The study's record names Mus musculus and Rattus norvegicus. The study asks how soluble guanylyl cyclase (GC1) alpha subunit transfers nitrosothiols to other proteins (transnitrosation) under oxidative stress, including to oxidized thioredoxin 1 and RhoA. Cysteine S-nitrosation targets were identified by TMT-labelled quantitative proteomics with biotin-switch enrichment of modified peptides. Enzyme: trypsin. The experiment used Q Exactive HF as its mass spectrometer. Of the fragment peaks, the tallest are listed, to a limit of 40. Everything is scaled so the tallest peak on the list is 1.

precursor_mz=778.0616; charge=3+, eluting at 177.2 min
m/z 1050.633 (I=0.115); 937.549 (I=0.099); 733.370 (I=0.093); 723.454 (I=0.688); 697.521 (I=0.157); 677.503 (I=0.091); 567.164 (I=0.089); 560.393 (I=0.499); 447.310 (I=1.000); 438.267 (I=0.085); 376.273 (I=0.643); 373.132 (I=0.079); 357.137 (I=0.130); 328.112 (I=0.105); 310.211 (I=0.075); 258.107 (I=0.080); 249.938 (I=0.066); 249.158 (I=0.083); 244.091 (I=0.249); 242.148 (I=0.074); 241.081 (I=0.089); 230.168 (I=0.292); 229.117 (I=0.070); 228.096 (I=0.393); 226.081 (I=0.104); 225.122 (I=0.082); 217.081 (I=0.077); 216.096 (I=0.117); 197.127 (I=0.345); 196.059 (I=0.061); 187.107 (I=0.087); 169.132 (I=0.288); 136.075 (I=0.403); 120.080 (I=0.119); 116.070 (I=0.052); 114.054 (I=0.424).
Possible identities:
1) [+42.0106]-ANEEDDPVIQEIDVYLAK[+229.1629] (confidence 99%)
Modified residues: acetylation on the N-terminus and a TMT 6/10/11-plex tag on K18
Molecular formula: C100[13C]4H163N22[15N]O37
Calculated monoisotopic mass: 2331.1685 Da
Matched intensity: 85%
Bonds covered: 9 of 17
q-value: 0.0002
Fragment annotation: 376.273 is y1 +K[+229.1629], 447.310 is y2 +A, 560.393 is y3 +L, 723.454 is y4 +Y, 937.549 is y6 +DV, 1050.633 is y7 +I, 114.054 is b1 +[+42.0106]-A, 228.096 is b2 +N, 357.137 is b3 +E, 169.132 is int(PV-CO), 197.127 is int(PV), 216.096 is int(NE-CO), 226.081 is int(NE-H2O), 229.117 is int(ID), 242.148 is int(IQ), 244.091 is int(NE), 258.107 is int(QE), 310.211 is int(PVI), 328.112 is int(DDP), 373.132 is int(NEE), 438.267 is int(PVIQ), 136.075 is immonium Y, 230.168 is tag ion